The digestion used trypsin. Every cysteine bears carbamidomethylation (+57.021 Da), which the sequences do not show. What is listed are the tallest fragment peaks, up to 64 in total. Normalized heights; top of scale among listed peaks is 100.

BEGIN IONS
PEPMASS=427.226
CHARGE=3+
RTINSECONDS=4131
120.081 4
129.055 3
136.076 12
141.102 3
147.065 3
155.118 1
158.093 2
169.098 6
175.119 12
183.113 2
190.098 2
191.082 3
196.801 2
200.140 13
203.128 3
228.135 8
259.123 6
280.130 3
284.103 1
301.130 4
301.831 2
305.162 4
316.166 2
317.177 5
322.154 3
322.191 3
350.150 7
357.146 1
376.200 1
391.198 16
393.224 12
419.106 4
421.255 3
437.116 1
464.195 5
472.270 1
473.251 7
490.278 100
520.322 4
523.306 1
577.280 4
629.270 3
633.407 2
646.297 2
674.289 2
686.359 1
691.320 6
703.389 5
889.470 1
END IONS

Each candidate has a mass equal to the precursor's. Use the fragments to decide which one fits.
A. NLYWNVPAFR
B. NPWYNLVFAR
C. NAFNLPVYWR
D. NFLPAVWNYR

A - NLYWNVPAFR.

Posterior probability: 0.99
Fragment ions: y1 = 175.119, y2 = 322.191, y3 = 393.224, y4 = 490.278, y6 = 703.389, y7 = 889.470, b2 = 228.135, b3 = 391.198, b4 = 577.280, b5 = 691.320, y1-NH3 = 158.093, y2-NH3 = 305.162, y3-NH3 = 376.200, y4-H2O = 472.270, y4-NH3 = 473.251, y6-NH3 = 686.359, b5-NH3 = 674.289, a2 = 200.140, internal-PA-CO = 141.102, internal-PA = 169.098, internal-WN = 301.130, internal-PAF = 316.166, internal-YW-CO = 322.154, internal-YW = 350.150, internal-YWN = 464.195, imm. F = 120.081, imm. Y = 136.076